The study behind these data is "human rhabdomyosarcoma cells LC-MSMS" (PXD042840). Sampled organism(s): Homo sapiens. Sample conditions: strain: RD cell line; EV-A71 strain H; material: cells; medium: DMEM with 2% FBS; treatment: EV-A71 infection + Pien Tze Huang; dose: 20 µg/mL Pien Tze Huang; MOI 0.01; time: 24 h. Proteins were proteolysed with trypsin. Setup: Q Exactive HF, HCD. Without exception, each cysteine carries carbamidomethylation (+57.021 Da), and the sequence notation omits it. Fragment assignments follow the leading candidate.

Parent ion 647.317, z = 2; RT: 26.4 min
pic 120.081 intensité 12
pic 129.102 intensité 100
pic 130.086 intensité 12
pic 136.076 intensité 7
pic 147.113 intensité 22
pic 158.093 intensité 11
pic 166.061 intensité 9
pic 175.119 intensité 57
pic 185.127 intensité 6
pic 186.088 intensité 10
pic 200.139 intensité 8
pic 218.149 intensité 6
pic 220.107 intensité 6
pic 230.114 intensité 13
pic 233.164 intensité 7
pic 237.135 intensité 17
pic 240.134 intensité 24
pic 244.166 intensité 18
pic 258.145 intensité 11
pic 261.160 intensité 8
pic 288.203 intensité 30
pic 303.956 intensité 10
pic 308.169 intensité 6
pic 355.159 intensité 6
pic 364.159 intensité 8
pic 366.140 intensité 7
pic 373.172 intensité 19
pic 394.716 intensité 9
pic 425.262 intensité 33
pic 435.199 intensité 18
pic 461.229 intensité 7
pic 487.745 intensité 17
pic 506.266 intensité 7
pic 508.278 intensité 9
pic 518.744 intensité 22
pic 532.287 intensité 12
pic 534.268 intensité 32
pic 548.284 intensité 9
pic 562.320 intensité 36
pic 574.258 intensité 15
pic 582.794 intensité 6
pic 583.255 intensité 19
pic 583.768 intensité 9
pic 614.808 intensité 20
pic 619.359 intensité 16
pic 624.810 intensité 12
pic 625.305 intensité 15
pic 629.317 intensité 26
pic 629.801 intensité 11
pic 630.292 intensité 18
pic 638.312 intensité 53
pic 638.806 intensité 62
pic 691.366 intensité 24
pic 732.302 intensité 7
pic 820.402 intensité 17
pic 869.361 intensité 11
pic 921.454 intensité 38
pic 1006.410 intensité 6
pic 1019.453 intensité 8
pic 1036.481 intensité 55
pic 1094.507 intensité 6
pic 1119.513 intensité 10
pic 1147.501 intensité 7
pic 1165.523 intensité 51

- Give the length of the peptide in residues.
  The peptide is 10 residues long.

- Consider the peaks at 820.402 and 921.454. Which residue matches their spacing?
  Between the peaks lies a gap of 101.052, matching threonine (T), for which the residue mass is 101.048.

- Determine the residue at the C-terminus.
  Residue: arginine (R).

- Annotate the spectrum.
  175.119 (y(1)), 1036.481 (y(8)), 638.312 (precursor-H2O²⁺), 1165.523 (y(9)), 921.454 (y(7)), 562.320 (y(4)), 425.262 (y(3)), 288.203 (y(2)), 240.134 (b(2)-H2O), 691.366 (y(5)), 518.744 (y(8)²⁺), 373.172 (b(3)), 820.402 (y(6)), 574.258 (y(9)-H2O²⁺), 869.361 (b(7)), 258.145 (b(2)), 158.093 (y(1)-NH3), 1119.513 (b(9)), 1019.453 (y(8)-NH3), 461.229 (y(7)²⁺), 732.302 (b(6)), 355.159 (b(3)-H2O)

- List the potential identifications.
  KEDTEEHHLR (prob. 99%)

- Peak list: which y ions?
  y1, y2, y3, y4, y5, y6, y7, y8 and y9.

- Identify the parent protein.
  Heterogeneous nuclear ribonucleoprotein A1 (HNRNPA1, P09651), residues 113 to 122; number of other genes with the same peptide: 3.

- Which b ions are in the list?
  b2, b3, b6, b7 and b9.

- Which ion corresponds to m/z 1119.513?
  The peak at m/z 1119.513 comes from b(9), that is, the first 9 residues (KEDTEEHHL), charge 1+.